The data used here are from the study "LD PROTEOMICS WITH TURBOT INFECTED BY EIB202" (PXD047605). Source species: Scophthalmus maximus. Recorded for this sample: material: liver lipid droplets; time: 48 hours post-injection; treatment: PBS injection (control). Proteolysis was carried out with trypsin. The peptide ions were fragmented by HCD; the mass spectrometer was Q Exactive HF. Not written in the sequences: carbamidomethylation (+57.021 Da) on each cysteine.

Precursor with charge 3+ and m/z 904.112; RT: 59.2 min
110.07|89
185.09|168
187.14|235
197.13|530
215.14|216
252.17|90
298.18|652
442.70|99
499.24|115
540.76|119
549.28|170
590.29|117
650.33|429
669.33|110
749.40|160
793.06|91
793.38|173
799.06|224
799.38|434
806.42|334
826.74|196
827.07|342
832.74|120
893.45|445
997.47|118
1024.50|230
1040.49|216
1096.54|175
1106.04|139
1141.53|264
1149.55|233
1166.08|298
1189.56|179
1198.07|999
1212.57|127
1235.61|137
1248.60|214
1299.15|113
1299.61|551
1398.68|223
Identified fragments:
y4	549.28
y5	650.33
y6	749.40
y7	806.42
y8	893.45
y9	1040.49
y10	1141.53
y11	1212.57
y12	1299.61
y13	1398.68
y19^2	1024.50
y20^2	1106.04
y21^2	1149.55
y22^2	1198.07
y23^2	1248.60
y23^3	832.74
b2	215.14
y12-CH4SO	1235.61
y22-CH4SO^2	1166.08
y22-NH3^2	1189.56
b2-H2O	197.13
b3-H2O	298.18
a2	187.14
int. PS	185.09
immonium H	110.07
Candidate: LTTPSYGDLNHLVSATM(+15.99)SGVTTCLR (secure)
Formula: C114H188N32O40S2; Monoisotopic mass: 2709.3102 Da; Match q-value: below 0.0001; Precursor neutral mass: 2709.314 Da; Order not fixed by the main ion series: L1-T2, G7-L12, T22-R25